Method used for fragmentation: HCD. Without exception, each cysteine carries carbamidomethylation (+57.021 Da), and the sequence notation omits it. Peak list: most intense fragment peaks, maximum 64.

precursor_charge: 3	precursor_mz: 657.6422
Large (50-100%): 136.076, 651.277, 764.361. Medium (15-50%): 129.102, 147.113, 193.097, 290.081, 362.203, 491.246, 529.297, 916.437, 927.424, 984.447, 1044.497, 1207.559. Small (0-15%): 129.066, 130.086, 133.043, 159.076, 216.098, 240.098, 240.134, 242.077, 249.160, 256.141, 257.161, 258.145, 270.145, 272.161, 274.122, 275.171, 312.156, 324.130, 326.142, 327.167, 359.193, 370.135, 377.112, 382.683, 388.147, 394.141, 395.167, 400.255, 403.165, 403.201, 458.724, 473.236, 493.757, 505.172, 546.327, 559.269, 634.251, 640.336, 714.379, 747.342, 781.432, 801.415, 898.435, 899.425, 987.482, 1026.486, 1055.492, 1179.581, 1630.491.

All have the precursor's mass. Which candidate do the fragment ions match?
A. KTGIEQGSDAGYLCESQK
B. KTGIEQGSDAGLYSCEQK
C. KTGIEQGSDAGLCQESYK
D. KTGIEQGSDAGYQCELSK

A
Matches among the b and y ions: 20 for A, 15 for B, 12 for C and 15 for D.

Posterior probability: 0.99
Peak labels:
| m/z | ion |
|---|---|
| 129.066 | AG internal |
| 129.102 | y1-H2O |
| 130.086 | y1-NH3 |
| 133.043 | C(cam) immonium |
| 136.076 | Y immonium |
| 147.113 | y1 |
| 159.076 | TG internal |
| 216.098 | SQ internal |
| 257.161 | y2-H2O |
| 258.145 | y2-NH3 |
| 270.145 | b3-NH3 |
| 272.161 | TGI internal |
| 274.122 | LC internal |
| 275.171 | y2 |
| 290.081 | CE internal |
| 326.142 | y5^2 |
| 362.203 | y3 |
| 377.112 | CES internal |
| 382.683 | y6^2 |
| 388.147 | QGSD internal |
| 400.255 | b4 |
| 403.165 | LCE internal |
| 458.724 | b9^2 |
| 473.236 | y4-H2O |
| 491.246 | y4 |
| 505.172 | CESQ internal |
| 529.297 | b5 |
| 634.251 | y5-NH3 |
| 640.336 | b6-NH3 |
| 651.277 | y5 |
| 714.379 | b7 |
| 764.361 | y6 |
| 801.415 | b8 |
| 898.435 | b9-H2O |
| 916.437 | b9 |
| 927.424 | y7 |
| 984.447 | y8 |
| 987.482 | b10 |
| 1026.486 | b11-H2O |
| 1044.497 | b11 |
| 1055.492 | y9 |
| 1207.559 | b12 |